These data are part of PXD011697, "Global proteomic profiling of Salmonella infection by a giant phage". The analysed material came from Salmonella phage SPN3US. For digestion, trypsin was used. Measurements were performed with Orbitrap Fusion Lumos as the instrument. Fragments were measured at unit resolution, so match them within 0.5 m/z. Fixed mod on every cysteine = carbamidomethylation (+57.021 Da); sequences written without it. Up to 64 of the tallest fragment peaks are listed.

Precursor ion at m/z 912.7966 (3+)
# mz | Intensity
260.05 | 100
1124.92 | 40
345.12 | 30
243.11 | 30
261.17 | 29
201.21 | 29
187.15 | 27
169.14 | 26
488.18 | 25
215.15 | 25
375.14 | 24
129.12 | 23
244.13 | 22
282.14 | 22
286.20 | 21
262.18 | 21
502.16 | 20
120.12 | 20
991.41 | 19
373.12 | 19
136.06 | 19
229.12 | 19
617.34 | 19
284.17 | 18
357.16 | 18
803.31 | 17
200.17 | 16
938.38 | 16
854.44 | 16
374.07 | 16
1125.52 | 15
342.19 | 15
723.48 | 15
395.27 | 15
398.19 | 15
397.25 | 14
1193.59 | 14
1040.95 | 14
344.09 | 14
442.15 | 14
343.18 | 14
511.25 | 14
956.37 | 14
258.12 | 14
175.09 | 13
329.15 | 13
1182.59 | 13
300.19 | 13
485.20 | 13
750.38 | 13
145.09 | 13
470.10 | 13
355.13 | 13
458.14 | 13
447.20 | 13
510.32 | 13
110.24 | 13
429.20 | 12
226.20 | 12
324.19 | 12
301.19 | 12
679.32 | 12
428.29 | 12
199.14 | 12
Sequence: SGDIDPAIIFHLHDTLGMSVDQINK
Probability: 99%
Other possibilities: none
Modified residues: none
Formula: C120H190N32O39S
Calculated mass: 2735.3589 Da
Precursor error: +3.3 ppm
Bonds covered: 10 of 24
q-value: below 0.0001
Neutral mass: 2735.368 Da
Marked peaks:
ion	m/z
y2 +NK	261.17
y4 +QI	502.16
y5 +D	617.34
y7 +SV	803.31
y9 +GM	991.41
y18++	1040.95
y20++ +PA	1124.92
b2 +SG	145.09
b3 +D	260.05
b4 +I	373.12
b5 +D	488.18
y2-H2O	243.11
y3-NH3	357.16
y4-NH3	485.20
b4-H2O	355.13
a4	345.12
y15++ or a9	854.44
imm(F)	120.12